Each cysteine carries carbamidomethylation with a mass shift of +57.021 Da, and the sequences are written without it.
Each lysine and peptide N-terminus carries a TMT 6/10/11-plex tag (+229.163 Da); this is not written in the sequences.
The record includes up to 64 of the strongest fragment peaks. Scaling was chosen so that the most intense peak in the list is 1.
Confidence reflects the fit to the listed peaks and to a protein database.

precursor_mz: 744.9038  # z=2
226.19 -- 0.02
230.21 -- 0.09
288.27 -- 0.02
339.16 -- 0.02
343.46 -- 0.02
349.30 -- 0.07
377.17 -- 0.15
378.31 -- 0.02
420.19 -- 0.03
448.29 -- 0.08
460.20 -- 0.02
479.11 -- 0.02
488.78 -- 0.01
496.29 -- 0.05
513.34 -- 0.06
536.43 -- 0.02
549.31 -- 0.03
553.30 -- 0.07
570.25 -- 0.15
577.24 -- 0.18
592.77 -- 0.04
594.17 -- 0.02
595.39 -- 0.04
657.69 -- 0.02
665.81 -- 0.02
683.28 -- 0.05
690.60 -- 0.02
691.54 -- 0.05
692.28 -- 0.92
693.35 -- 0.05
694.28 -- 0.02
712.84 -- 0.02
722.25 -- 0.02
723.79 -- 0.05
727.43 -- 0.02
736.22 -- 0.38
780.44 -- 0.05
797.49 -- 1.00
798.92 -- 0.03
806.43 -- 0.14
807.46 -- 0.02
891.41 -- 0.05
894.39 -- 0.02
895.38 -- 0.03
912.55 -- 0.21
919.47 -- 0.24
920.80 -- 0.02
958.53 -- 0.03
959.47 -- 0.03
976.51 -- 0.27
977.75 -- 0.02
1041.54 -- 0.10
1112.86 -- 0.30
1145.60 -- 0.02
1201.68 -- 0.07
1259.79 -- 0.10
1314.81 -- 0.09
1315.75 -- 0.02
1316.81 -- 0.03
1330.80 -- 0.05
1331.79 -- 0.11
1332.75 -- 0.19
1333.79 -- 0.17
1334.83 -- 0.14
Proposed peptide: FAEDNLGPQLR
Reliability: confident, 99%
Other candidates: none in contention
Precursor mass error: -0.3 ppm; Explained intensity: 73%; Cleavages seen: 9 of 10; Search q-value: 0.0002; Measured neutral mass: 1487.793 Da
Peak identities: 288.27 y2 | 513.34 y4 | 570.25 y5 | 683.28 y6 | 797.49 y7 | 912.55 y8 | 1041.54 y9 | 377.17 b1 | 448.29 b2 | 577.24 b3 | 692.28 b4 | 806.43 b5 | 919.47 b6 | 976.51 b7 | 1201.68 b9 | 1314.81 b10 | 496.29 y4-NH3 | 553.30 y5-NH3 | 780.44 y7-NH3 | 895.38 y8-NH3 | 958.53 b7-H2O | 959.47 b7-NH3 | 349.30 a1 | 420.19 a2 | 549.31 a3 | 891.41 a6 | 736.22 p-H2O^2 | 378.31 b1 13C | 693.35 b4 13C | 807.46 b5 13C | 1315.75 b10 13C

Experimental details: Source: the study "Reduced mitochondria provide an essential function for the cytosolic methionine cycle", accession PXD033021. Sample: Paratrimastix pyriformis. Sample details: material: cells; tmt channels: differential centrifugation subcellular fractions (LOPIT). The digestion used trypsin. Data were collected with CID fragmentation on Orbitrap Fusion. The fragment scans are low resolution (about ±0.5 m/z).